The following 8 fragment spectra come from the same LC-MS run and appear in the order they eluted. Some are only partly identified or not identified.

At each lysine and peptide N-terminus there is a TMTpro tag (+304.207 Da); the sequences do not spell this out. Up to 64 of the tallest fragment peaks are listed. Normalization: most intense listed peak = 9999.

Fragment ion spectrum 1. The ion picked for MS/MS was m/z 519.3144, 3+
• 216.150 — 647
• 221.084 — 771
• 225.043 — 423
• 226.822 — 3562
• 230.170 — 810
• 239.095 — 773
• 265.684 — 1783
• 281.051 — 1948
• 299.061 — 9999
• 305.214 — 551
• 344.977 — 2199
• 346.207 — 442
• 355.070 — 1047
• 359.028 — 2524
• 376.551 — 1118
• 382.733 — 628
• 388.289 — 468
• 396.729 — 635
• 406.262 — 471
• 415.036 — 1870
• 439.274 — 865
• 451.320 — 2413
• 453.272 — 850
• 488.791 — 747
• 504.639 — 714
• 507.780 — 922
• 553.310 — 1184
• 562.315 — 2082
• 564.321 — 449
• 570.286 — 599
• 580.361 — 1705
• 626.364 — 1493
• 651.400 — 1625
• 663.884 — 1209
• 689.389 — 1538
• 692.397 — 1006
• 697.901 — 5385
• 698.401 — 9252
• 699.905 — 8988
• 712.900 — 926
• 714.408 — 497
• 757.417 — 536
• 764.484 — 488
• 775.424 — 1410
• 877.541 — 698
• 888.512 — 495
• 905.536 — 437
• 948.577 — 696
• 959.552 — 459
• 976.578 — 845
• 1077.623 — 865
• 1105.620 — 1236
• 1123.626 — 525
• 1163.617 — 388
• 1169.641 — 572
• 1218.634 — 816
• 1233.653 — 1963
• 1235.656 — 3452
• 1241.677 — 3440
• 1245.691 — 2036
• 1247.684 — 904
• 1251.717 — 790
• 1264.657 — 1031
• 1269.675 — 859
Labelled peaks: cleaved tag at 305.214, b3++ at 346.207, b4++ at 396.729, y1 at 451.320, b5++ at 453.272, b6++ at 488.791, b7++ at 553.310, y2 at 580.361, y3 at 651.400, y4 at 764.484, b4-NH3 at 775.424, a5 at 877.541, b5-NH3 at 888.512, b5 at 905.536, a6 at 948.577, b6-NH3 at 959.552, b6 at 976.578, a7 at 1077.623, b7 at 1105.620
Sequence: RTETLAEK (prob. 98%)
Modifications: only the fixed ones
Precursor error: -0.8 ppm
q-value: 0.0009

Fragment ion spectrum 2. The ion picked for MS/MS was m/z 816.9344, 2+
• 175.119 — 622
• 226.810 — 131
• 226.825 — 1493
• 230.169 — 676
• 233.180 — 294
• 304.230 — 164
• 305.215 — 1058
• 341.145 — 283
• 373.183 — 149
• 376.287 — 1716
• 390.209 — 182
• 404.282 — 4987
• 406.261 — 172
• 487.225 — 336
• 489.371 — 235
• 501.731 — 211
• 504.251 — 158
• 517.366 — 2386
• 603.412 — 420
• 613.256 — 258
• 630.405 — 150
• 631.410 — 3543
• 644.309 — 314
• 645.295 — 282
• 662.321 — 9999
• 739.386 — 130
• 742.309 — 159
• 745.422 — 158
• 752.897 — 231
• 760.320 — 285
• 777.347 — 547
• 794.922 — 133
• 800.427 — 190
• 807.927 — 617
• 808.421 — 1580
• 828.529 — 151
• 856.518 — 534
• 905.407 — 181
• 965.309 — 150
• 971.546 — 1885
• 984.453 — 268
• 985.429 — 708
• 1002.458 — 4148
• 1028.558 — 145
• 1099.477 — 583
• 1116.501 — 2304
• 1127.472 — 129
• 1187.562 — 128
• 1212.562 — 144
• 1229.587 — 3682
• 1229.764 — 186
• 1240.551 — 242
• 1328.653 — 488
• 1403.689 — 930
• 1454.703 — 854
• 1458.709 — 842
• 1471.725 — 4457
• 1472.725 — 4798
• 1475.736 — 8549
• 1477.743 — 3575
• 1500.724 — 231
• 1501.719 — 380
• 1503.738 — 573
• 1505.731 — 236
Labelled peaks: y1 at 175.119, cleaved tag at 305.215, int(PQD) at 341.145, y3-NH3 at 373.183, a1 at 376.287, y3 at 390.209, b1 at 404.282, y4-NH3 at 487.225, a2 at 489.371, y9++ at 501.731, y4 at 504.251, b2 at 517.366, a3 at 603.412, int(PQDGTN) at 613.256, b3 at 631.410, y6-H2O at 644.309, y6-NH3 at 645.295, y6 at 662.321, y7-NH3 at 760.320, y7 at 777.347, parent-H2O++ at 807.927, parent-NH3++ at 808.421, a5 at 828.529, b5 at 856.518, y8 at 905.407, b6 at 971.546, y9-H2O at 984.453, y9-NH3 at 985.429, y9 at 1002.458, b7 at 1028.558, y10-NH3 at 1099.477, y10 at 1116.501, y11-NH3 at 1212.562, y11 at 1229.587
Sequence: VINPQDGTNQSR (prob. 99%)
Modifications: only the fixed ones
Precursor error: -0.6 ppm
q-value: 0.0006

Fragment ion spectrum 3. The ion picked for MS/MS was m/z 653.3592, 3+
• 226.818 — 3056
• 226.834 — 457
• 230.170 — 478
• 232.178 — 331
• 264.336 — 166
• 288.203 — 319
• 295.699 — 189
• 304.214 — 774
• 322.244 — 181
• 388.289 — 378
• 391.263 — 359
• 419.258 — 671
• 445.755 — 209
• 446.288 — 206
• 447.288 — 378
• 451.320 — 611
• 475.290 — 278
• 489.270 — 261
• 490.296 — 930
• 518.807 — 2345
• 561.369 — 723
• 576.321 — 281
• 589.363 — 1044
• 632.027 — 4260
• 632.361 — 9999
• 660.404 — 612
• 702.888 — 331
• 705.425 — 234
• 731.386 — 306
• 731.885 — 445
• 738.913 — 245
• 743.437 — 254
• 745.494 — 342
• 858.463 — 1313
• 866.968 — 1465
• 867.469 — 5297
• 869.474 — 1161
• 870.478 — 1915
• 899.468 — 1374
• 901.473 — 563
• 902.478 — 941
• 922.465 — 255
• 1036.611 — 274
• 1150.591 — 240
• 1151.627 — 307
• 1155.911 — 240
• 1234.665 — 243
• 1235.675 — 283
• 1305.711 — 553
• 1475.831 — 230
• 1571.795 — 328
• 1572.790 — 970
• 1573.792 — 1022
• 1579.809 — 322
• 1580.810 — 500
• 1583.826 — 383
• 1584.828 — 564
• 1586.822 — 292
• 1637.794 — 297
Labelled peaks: y2-NH3++ at 295.699, y2++ at 304.214, a1 at 391.263, b1 at 419.258, y1 at 451.320, y5++ at 475.290, b2 at 490.296, y6++ at 518.807, a3 at 561.369, y7++ at 576.321, b3 at 589.363, parent-CH4SO+++ at 632.027, b4 at 660.404, y3-NH3 at 705.425, b5-CH4SO at 743.437, b6-CH4SO at 858.463, b6 at 922.465, y6 at 1036.611, y7 at 1151.627, y8-CH4SO at 1234.665, y8-CH4SO isotope at 1235.675, y9-CH4SO at 1305.711
Sequence: NAVAM(ox)DSLNDRK (prob. 99%)
Modifications: oxidation on M5
Precursor error: +0.5 ppm
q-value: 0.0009

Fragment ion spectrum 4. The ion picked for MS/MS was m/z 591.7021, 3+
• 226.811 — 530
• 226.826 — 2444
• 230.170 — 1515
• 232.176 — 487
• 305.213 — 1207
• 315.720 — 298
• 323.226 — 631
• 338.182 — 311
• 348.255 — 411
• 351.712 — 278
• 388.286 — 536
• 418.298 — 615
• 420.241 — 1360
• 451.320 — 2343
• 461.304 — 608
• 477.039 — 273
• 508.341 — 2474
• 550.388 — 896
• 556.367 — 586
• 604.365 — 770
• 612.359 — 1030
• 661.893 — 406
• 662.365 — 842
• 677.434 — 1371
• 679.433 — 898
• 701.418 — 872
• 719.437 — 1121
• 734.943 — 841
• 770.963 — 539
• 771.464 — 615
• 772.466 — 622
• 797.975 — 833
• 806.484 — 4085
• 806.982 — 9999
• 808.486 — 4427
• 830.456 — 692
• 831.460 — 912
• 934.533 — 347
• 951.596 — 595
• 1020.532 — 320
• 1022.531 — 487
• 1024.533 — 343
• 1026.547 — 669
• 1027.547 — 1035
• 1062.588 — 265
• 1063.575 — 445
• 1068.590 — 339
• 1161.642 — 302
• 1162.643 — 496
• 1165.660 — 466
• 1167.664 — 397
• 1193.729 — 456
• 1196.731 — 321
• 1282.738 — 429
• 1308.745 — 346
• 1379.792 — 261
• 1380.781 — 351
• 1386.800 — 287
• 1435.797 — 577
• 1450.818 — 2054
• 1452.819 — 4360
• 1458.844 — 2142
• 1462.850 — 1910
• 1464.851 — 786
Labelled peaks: cleaved tag at 305.213, b1 at 420.241, y1 at 451.320, y2 at 550.388, y4++ at 556.367, b5++ at 612.359, b6++ at 661.893, b3 at 662.365, y6++ at 677.434, y3 at 679.433
Sequence: DLEKEVK (prob. 75%); else DIEKEVK (prob. 15%)

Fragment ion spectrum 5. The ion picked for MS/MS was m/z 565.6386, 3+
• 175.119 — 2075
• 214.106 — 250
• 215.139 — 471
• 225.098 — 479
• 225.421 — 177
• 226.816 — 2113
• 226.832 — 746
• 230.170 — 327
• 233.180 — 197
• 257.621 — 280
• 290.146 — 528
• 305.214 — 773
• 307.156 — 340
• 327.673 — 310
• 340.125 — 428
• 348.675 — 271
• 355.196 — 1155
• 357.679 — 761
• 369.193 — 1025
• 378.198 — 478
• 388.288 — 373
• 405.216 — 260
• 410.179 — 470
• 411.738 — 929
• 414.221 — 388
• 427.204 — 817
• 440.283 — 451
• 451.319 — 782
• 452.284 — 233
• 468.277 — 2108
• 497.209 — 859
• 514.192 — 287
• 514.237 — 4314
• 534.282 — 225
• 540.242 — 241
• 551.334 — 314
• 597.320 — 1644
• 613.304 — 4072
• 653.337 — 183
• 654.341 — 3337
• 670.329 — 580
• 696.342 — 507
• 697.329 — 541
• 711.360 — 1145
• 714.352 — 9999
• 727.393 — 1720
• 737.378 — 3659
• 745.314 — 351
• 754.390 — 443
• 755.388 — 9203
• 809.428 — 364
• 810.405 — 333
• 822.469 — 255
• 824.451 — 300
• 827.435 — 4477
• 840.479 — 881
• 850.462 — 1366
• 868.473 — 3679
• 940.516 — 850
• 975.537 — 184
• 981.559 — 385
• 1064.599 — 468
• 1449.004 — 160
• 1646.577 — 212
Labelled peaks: y1 at 175.119, y3++ at 214.106, int(TI) at 215.139, int(SH) at 225.098, y4++ at 257.621, y2 at 290.146, cleaved tag at 305.214, y5++ at 307.156, int(SHD) at 340.125, y6-H2O++ at 348.675, y6++ at 357.679, y7-H2O++ at 405.216, y3-NH3 at 410.179, y7++ at 414.221, y3 at 427.204, a1 at 440.283, b1 at 468.277, y4-NH3 at 497.209, y4 at 514.237, b2 at 597.320, y5 at 613.304, b3 at 654.341, y6-H2O at 696.342, y6-NH3 at 697.329, y6 at 714.352, a4 at 727.393, b4-H2O at 737.378, b4 at 755.388, y7-H2O at 809.428, y7-NH3 at 810.405, y7 at 827.435, a5 at 840.479, b5-H2O at 850.462, b5 at 868.473, y8 at 940.516, b6 at 981.559, b7-H2O at 1064.599
Sequence: YEGTIITVSHDR (prob. 99%)
Modifications: only the fixed ones
Precursor error: -1.2 ppm
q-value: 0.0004

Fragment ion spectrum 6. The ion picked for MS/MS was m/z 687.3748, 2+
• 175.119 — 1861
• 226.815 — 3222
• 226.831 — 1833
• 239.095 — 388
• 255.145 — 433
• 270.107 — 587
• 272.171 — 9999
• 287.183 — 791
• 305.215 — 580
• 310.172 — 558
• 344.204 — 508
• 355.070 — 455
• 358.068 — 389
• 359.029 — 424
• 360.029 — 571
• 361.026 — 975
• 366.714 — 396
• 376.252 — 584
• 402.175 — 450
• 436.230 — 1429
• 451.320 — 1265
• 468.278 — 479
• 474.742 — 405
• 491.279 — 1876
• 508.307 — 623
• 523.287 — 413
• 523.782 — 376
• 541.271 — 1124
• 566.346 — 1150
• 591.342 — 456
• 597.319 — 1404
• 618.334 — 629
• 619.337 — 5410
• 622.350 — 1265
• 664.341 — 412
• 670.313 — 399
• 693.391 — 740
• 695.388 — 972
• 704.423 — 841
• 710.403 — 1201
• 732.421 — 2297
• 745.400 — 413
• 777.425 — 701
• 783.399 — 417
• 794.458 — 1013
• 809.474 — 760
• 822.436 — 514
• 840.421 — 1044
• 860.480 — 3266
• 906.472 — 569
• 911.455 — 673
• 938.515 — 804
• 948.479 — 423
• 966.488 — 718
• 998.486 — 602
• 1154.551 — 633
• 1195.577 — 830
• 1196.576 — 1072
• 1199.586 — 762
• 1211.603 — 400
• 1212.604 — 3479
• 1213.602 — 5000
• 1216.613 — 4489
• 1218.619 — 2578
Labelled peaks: y1 at 175.119, cleaved tag at 305.215, y3 at 436.230, b1 at 468.278, b2 at 597.319, y5 at 664.341, b3 at 710.403, y6 at 777.425, b4 at 809.474, y7 at 906.472, b5 at 938.515
Sequence: YEIVEFNR (prob. 90%)
Modifications: only the fixed ones
Precursor error: +2.8 ppm
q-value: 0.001

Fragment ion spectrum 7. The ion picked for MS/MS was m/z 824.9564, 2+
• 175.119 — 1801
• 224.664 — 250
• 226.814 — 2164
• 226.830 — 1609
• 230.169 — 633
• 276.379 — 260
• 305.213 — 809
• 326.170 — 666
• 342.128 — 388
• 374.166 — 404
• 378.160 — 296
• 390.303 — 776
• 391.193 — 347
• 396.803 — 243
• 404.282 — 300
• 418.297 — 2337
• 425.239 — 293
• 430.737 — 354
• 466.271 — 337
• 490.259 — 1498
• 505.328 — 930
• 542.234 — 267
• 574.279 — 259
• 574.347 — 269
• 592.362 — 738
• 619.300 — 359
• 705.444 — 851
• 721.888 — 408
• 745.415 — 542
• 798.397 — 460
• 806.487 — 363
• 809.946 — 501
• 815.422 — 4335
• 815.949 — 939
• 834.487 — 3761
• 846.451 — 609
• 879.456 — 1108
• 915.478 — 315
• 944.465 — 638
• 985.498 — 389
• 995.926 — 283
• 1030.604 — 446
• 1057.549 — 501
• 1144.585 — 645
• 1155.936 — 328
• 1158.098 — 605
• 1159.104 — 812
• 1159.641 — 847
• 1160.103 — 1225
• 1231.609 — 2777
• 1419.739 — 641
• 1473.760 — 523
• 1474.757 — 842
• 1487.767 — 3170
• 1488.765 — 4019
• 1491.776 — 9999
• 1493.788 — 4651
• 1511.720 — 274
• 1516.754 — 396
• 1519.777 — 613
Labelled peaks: y1 at 175.119, cleaved tag at 305.213, int(EPV) at 326.170, y3-NH3 at 374.166, a1 at 390.303, y3 at 391.193, b1 at 418.297, int(PVEV) at 425.239, y4 at 490.259, b2 at 505.328, b3-H2O at 574.347, b3 at 592.362, y5 at 619.300, b4 at 705.444, y7-NH3 at 798.397, a5 at 806.487, y7 at 815.422, parent-H2O++ at 815.949, b5 at 834.487, y8 at 944.465, b7 at 1030.604, y9 at 1057.549, y10 at 1144.585, b8 at 1159.641, y11 at 1231.609
Sequence: LSSLEPVEVSER (prob. 99%)
Modifications: only the fixed ones
Precursor error: -1.3 ppm
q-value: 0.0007

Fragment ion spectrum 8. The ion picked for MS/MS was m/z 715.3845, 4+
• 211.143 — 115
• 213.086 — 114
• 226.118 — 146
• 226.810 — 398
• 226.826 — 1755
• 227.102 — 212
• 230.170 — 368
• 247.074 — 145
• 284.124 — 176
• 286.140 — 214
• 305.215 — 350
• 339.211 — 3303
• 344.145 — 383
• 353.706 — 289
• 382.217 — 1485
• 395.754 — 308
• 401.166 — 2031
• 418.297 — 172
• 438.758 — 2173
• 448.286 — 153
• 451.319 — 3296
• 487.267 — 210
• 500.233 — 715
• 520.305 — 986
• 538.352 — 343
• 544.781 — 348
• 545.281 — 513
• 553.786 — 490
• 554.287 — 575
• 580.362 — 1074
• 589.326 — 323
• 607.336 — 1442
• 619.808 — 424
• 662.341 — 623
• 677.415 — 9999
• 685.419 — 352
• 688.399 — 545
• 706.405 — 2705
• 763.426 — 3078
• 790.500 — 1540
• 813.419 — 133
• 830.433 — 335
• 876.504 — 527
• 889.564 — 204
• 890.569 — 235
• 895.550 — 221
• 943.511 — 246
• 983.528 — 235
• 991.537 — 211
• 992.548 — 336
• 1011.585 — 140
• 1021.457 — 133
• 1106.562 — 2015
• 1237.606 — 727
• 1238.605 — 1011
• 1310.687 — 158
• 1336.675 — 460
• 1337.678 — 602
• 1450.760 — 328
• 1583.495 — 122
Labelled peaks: cleaved tag at 305.215, y5++ at 448.286, y1 at 451.319, a2 at 520.305, y2 at 538.352, b3 at 662.341, y3 at 685.419, b5 at 830.433, y5 at 895.550, b6 at 943.511
Sequence: QDNPAIPDAPQPATGADPLFSK (prob. 90%)
Modifications: only the fixed ones
Precursor error: -0.6 ppm
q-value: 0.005
Another precursor seems to contribute: SGASVGIDDM(ox)VIPEK, charge 3, m/z 714.72; its peaks: y2 at 580.362, b4 at 607.336, y3 at 677.415, b5 at 706.405, b6 at 763.426, y4 at 790.500, b7 at 876.504, y5 at 889.564, b8 at 991.537, b9 at 1106.562

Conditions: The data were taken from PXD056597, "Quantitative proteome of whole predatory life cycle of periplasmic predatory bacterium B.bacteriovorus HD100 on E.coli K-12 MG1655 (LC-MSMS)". The material is from Bdellovibrio bacteriovorus HD100. The sample: strain: HD100 and K-12 MG1655; material: cell pellet; genotype: wild type; medium: Ca/HEPES buffer. Proteins were cut into peptides with trypsin. Instrument: Orbitrap Fusion Lumos.